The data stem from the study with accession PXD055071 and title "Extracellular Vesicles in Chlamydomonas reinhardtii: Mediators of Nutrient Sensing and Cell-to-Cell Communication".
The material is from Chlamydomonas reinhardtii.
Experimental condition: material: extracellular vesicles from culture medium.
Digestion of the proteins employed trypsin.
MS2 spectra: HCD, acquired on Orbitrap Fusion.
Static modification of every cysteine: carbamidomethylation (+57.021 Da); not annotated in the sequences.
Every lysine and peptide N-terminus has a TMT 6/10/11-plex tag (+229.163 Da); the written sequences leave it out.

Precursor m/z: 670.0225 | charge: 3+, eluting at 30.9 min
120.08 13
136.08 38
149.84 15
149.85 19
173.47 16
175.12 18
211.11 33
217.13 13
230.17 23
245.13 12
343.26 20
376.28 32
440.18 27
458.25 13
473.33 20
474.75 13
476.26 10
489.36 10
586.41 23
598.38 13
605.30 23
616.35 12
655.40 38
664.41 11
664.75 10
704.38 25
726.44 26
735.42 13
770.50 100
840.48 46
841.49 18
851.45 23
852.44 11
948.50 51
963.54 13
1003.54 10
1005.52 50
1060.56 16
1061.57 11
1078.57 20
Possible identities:
* IPSAGANYGPFVEW(+15.99)VR (75%)
* none of these (25%)
Observed mass: 2007.046 Da
Assignments: 120.08 is imm. F, 136.08 is imm. Y, 175.12 is y1, 217.13 is internal PF-CO, 230.17 is intact tag, 245.13 is internal PF, 343.26 is b1, 458.25 is y3-H2O, 474.75 is y7++, 476.26 is y3, 598.38 is b4, 605.30 is y4, 655.40 is b5, 704.38 is y5, 726.44 is b6, 840.48 is b7, 851.45 is y6, 948.50 is y7, 1003.54 is b8, 1005.52 is y8, 1060.56 is b9